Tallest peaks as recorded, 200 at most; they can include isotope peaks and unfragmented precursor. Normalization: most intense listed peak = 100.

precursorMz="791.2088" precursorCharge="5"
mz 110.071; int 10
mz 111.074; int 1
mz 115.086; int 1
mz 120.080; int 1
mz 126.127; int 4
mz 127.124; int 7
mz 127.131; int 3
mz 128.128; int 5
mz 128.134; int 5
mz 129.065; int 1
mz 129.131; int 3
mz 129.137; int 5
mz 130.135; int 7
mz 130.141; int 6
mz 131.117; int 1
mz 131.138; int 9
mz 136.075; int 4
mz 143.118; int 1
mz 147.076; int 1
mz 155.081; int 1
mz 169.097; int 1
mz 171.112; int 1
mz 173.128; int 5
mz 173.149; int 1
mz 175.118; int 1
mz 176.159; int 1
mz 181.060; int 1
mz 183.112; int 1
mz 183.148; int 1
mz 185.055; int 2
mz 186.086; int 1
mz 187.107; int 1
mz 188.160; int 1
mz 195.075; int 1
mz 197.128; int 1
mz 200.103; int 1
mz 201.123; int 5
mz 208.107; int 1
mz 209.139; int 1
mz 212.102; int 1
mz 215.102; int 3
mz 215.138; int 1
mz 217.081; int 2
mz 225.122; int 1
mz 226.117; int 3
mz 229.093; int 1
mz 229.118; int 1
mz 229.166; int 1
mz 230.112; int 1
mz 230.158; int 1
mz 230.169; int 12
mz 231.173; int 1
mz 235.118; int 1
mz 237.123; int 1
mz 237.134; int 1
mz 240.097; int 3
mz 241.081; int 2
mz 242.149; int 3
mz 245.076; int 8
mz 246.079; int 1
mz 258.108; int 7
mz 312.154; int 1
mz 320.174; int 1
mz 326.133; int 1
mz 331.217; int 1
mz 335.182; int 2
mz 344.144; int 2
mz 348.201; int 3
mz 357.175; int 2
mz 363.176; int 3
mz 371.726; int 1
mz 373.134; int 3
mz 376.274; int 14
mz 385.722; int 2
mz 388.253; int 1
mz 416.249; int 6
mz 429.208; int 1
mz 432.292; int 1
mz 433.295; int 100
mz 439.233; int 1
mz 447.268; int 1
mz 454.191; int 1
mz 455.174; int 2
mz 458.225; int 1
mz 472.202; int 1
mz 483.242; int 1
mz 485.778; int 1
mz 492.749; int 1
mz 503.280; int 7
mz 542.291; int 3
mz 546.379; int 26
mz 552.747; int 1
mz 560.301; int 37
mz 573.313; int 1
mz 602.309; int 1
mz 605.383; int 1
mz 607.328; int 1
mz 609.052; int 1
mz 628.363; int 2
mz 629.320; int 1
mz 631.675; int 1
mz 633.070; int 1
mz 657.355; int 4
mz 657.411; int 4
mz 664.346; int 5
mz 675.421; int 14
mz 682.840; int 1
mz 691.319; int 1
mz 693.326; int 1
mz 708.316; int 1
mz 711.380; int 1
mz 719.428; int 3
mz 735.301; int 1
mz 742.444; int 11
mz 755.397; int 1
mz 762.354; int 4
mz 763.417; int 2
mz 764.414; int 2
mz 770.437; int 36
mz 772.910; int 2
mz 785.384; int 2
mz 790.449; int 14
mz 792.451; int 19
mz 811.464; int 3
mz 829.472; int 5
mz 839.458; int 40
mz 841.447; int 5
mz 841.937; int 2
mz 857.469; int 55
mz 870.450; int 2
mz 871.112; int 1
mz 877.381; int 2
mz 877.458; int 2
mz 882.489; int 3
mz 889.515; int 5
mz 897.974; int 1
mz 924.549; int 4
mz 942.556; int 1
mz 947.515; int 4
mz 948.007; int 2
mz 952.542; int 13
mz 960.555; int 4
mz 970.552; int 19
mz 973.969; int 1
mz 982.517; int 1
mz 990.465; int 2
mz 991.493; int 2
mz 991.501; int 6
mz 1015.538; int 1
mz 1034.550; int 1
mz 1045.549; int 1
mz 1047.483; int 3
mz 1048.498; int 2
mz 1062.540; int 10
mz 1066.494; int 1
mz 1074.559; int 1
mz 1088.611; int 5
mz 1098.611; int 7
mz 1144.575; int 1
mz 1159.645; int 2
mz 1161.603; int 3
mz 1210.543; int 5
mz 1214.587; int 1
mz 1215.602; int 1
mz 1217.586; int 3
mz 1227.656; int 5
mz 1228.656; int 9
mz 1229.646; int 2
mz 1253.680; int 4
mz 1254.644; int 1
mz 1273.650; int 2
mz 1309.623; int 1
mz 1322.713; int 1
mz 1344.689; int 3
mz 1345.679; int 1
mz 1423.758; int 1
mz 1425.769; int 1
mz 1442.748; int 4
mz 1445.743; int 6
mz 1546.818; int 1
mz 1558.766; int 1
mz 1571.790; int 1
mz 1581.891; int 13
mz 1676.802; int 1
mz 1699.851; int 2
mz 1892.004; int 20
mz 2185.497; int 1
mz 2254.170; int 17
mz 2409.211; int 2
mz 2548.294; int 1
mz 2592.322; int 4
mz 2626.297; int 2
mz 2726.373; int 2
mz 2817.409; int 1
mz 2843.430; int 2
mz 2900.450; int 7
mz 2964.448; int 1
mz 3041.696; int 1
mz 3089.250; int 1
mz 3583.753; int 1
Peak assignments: nothing assigned
Proposed peptides: unidentified
Neutral mass: 3951.008 Da

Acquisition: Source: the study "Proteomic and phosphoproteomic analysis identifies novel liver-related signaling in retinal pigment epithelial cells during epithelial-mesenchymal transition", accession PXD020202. Sample organism: Homo sapiens. Conditions of this sample: strain: hiPSC-derived retinal pigment epithelium (from IMR-90 fibroblast iPSCs); material: cells. Peptides were produced with trypsin as the protease. Spectra from Q Exactive. Peaks come from MaxQuant's processed lists, in which most multiply charged fragments are given as 1+.